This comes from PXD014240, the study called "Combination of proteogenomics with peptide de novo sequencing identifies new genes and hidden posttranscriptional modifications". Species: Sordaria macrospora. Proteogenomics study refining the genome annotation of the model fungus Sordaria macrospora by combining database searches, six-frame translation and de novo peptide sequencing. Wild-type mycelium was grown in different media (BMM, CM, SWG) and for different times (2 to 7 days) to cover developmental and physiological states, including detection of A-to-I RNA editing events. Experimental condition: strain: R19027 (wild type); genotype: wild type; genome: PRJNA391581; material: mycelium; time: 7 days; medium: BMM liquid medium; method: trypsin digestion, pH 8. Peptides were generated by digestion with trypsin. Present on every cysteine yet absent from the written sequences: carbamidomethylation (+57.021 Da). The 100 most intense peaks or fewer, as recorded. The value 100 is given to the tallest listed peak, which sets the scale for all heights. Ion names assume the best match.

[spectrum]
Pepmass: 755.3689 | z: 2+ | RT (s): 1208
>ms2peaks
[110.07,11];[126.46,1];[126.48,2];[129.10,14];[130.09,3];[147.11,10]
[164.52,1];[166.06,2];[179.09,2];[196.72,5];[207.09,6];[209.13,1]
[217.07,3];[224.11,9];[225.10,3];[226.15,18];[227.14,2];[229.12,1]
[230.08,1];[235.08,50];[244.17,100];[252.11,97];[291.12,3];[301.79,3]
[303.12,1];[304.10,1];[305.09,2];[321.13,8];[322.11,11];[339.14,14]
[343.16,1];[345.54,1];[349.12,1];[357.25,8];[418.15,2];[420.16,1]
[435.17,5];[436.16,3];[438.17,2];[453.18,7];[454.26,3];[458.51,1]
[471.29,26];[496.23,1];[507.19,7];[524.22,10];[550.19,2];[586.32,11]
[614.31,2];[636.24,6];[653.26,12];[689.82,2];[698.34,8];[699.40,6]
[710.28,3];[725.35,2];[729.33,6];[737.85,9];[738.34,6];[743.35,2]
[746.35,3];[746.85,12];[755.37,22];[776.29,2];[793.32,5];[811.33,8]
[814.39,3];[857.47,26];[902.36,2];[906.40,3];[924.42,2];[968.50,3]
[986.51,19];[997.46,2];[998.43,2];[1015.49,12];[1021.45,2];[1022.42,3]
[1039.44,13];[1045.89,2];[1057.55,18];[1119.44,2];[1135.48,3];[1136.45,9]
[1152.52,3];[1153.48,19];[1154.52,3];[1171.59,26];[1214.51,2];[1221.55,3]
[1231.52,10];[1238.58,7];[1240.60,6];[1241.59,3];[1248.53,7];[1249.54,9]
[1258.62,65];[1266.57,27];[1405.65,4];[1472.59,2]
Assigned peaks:
* 147.11 = y1
* 244.17 = y2
* 357.25 = y3
* 471.29 = y4
* 586.32 = y5
* 699.40 = y6
* 857.47 = y8
* 986.51 = y9
* 1057.55 = y10
* 1171.59 = y11
* 1258.62 = y12
* 698.34 = y13^2+
* 252.11 = b2
* 339.14 = b3
* 453.18 = b4
* 524.22 = b5
* 653.26 = b6
* 710.28 = b7
* 811.33 = b8
* 924.42 = b9
* 1039.44 = b10
* 1153.48 = b11
* 1266.57 = b12
* 129.10 = y1-H2O
* 130.09 = y1-NH3
* 226.15 = y2-H2O
* 227.14 = y2-NH3
* 454.26 = y4-NH3
* 968.50 = y9-H2O
* 235.08 = b2-NH3
* 321.13 = b3-H2O
* 322.11 = b3-NH3
* 435.17 = b4-H2O
* 436.16 = b4-NH3
* 507.19 = b5-NH3
* 636.24 = b6-NH3
* 793.32 = b8-H2O
* 906.40 = b9-H2O
* 1022.42 = b10-NH3
* 1135.48 = b11-H2O
* 1136.45 = b11-NH3
* 1249.54 = b12-NH3
* 224.11 = a2
* 496.23 = a5
* 1238.58 = a12
* 746.35 = precursor-H2O^2+
* 746.85 = precursor-NH3^2+
* 755.37 = precursor^2+
* 207.09 = int(HS-H2O)
* 225.10 = int(HS)
* 229.12 = int(LD)
* 230.08 = int(DN)
* 343.16 = int(LDN)
* 110.07 = Imm-H
Assignment: NHSNAEGTLDNLPK (0.99)
PTMs: none
Elemental formula: C62H100N20O24
Theoretical neutral mass: 1508.7219 Da
Precursor mass error: +0.9 ppm
Bonds covered: 13 of 13
Organism: Sordaria macrospora
Observed mass: 1508.723 Da
Order not shown by the fragments: none